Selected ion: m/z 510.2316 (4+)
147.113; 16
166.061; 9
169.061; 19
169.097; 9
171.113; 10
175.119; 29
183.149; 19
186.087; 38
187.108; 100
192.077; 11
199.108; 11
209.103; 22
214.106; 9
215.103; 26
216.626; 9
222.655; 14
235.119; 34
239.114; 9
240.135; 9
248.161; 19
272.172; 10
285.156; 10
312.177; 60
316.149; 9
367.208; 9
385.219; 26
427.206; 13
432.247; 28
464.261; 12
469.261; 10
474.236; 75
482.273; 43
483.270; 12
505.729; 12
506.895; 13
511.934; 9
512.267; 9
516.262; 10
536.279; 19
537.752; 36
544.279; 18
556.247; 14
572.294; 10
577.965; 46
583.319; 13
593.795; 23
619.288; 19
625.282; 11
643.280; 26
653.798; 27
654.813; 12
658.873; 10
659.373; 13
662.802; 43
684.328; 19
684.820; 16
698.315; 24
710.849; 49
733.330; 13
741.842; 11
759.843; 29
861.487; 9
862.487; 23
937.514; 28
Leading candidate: [+27.9949]-SRLMASERDYSASEDHR
Certainty: highly likely
Modified residues: formylation on the N-terminus
Elemental formula: C81H128N28O32S
Calculated mass: 2036.8970 Da
Mass error: +0.1 ppm
Bonds covered: 10 of 16
From protein: TonB-dependent outer membrane receptor (CCNA_01034, A0A0H3C8G9)
Organism: Caulobacter vibrioides
Annotated peaks:
175.12  y1
312.18  y2
427.21  y3
214.11  y3 2+
556.25  y4
186.09  y4 3+
643.28  y5
385.22  b3
516.26  b4
537.75  b9 2+
619.29  b10 2+
662.80  b11 2+
698.32  b12 2+
741.84  b13 2+
367.21  b3-H2O
653.80  b11-H2O 2+
733.33  b13-NH3 2+
505.73  precursor-H2O 4+

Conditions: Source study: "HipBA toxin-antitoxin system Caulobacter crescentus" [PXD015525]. The sample analysed here came from Caulobacter vibrioides NA1000. The study examines three hipBA toxin-antitoxin modules in Caulobacter crescentus and their role in antibiotic persistence and phosphorylation of aminoacyl-tRNA synthetases. These runs are an initial phosphoproteome of unstressed wild-type NA1000 in exponential growth, analysed as strong cation exchange fractions enriched for phosphopeptides. Conditions of this sample: strain: NA1000; material: cells; genotype: wild type; time: exponential phase; medium: PYE; extract: SCX fraction, IMAC phosphopeptide enrichment. Protease for the digest: trypsin. Tandem mass spectra were obtained on Q Exactive by means of HCD fragmentation.